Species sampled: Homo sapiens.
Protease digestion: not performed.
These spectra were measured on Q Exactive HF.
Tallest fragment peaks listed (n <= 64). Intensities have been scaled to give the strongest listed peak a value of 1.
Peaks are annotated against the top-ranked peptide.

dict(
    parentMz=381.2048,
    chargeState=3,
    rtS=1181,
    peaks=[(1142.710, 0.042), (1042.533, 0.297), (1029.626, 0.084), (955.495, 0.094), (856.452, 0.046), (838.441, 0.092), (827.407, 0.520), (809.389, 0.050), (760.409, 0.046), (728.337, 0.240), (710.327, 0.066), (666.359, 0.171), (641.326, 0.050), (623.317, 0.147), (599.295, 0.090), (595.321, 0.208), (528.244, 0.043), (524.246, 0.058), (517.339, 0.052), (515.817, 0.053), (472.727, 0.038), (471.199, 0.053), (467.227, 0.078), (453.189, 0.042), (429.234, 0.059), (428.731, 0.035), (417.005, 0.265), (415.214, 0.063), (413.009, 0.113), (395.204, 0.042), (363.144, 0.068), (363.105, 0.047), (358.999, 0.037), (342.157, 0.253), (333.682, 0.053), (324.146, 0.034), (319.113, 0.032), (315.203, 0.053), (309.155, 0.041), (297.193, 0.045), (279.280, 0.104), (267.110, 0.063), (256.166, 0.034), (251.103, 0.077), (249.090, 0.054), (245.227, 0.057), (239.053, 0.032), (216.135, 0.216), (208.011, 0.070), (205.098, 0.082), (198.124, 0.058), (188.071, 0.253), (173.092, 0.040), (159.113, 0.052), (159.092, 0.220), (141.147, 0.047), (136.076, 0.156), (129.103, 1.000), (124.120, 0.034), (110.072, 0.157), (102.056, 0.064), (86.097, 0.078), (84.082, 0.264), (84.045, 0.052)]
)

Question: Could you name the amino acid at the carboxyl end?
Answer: Tryptophan, i.e. W.

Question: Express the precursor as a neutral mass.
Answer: 1140.593 Da. Working: subtract the proton mass 1.00728 from the m/z, then multiply by 3.

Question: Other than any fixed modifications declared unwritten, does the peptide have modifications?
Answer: No, nothing to report.

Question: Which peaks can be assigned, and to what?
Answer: 827.407 y_6+ | 1042.533 y_8+ | 84.082 imm(K-NH3) | 342.157 y_2+ | 728.337 y_5+ | 159.092 imm(W) | 110.072 imm(H) | 955.495 y_7+ | 599.295 y_4+ | 205.098 y_1+ | 710.327 y_5-H2O+ | 102.056 imm(E) | 524.246 int. EKEH | 471.199 y_3+ | 315.203 b_3+ | 84.045 imm(E-H2O) | 159.113 a_2+ | 809.389 y_6-H2O+ | 297.193 b_3-H2O+ | 453.189 y_3-H2O+ | 395.204 int. KEH | 324.146 y_2-H2O+

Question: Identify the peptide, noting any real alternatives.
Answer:
#1 VSKVEKEHW | 99%

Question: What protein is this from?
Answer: tRNA wybutosine-synthesizing protein 2 homolog (TRMT12, Q53H54), residues 352 to 360.

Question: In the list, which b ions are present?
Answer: b3.

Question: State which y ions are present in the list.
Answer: y1, y2, y3, y4, y5, y6, y7 and y8.

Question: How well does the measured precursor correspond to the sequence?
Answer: The calculated value is m/z 381.2049, and the resulting error is -0.2 ppm.